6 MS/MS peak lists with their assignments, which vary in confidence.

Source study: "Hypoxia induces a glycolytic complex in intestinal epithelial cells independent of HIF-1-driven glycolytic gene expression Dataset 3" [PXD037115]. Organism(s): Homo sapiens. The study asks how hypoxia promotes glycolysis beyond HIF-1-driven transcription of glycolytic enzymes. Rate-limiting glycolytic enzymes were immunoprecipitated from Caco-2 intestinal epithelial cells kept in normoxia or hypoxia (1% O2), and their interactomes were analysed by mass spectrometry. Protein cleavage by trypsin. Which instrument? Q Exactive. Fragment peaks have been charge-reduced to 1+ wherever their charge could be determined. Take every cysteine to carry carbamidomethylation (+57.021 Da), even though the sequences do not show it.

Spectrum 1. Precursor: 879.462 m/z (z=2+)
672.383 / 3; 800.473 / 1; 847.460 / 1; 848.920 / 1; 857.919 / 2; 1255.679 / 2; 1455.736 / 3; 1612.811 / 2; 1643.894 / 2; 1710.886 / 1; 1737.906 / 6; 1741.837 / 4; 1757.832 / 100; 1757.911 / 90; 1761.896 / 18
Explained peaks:
672.38 y5
800.47 y6
1757.91 precursor
Candidate: DQEELNKTKPIWTR [tentative]
Observed mass: 1756.909 Da

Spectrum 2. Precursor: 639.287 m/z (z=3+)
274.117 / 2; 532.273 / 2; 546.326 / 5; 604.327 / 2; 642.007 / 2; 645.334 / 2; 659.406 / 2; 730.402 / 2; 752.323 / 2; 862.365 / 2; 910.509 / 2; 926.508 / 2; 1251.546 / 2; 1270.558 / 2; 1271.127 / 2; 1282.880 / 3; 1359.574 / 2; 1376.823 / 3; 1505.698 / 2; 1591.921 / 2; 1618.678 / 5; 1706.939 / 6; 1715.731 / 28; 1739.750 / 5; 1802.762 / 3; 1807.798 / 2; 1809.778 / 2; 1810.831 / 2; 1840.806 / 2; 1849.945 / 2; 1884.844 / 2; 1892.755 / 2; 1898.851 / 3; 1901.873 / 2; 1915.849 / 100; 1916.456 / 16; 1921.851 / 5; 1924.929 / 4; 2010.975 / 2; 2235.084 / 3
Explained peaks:
645.33 b6
752.32 y13-H2O++
1618.68 y14
1715.73 y15
1802.76 y16
1915.85 precursor
Candidate: LSPPYSSPQEFAQDVGR + a calcium ion in place of two protons (+37.947 Da) (site open) [tentative] / LDVGNFSWGSECCTRK [doubtful]
The fragments do not clearly separate these candidates.
Observed mass: 1914.839 Da

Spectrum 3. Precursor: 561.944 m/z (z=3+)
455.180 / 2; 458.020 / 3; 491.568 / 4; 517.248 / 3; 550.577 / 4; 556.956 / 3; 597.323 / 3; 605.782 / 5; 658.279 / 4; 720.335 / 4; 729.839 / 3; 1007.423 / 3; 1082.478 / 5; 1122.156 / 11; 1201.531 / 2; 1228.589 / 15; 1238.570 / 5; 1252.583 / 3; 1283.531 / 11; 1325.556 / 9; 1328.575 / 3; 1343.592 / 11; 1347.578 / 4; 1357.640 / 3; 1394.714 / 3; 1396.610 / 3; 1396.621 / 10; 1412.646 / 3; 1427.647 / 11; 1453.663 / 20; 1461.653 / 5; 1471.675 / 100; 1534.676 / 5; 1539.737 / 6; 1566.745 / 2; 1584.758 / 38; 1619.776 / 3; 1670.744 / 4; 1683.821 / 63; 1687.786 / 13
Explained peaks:
720.34 y13++
1082.48 y10-H2O
1534.68 b14-H2O
Candidate: IMLPENGHPLM[+15.9949]DSTL [doubtful]
Observed mass: 1682.810 Da

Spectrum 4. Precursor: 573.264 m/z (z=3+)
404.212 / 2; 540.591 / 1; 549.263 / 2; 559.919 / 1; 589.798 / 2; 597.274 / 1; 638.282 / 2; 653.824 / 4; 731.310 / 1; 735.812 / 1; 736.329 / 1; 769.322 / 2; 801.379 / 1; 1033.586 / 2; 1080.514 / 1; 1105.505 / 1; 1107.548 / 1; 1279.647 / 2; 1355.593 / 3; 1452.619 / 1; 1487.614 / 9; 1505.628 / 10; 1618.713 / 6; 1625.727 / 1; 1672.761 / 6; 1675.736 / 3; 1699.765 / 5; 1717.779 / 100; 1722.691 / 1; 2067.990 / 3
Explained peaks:
638.28 y6
769.32 y7
1080.51 b9
1452.62 b13-H2O
1487.61 y13-H2O
1505.63 y13
1618.71 y14
1717.78 precursor
Candidate: VINQILTEMDGMSTK, carrying a calcium ion in place of two protons (+37.947 Da) at an undetermined site [tentative]
Observed mass: 1716.770 Da

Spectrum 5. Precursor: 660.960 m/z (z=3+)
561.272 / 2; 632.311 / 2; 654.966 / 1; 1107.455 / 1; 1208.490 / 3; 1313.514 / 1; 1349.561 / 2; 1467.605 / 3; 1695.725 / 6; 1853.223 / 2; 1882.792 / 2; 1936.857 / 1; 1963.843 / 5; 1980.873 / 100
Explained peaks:
561.27 y5
632.31 y6
654.97 precursor-H2O+++
1107.46 b9
1349.56 b11
1695.73 y15
1980.87 precursor
Candidate: VWLDPNETNEIANANSR with a calcium ion in place of two protons (+37.947 Da); the site is not settled [tentative]
Observed mass: 1979.858 Da

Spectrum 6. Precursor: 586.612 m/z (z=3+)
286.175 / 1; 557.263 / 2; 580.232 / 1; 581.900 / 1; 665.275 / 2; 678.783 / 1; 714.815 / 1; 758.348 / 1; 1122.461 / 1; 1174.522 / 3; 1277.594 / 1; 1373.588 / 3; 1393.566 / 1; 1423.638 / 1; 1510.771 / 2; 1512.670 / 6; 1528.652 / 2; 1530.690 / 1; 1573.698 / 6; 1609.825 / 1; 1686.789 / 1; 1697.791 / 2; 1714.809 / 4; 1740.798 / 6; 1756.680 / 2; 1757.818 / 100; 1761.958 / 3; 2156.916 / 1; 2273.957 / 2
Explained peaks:
286.18 b3
678.78 y11-NH3++
1373.59 y11
1512.67 b13
1573.70 y13
1686.79 y14
1757.82 precursor
Candidate: ALTVPELTQQMFDAR and a calcium ion in place of two protons (+37.947 Da), position not fixed by the fragments [tentative]
Observed mass: 1756.814 Da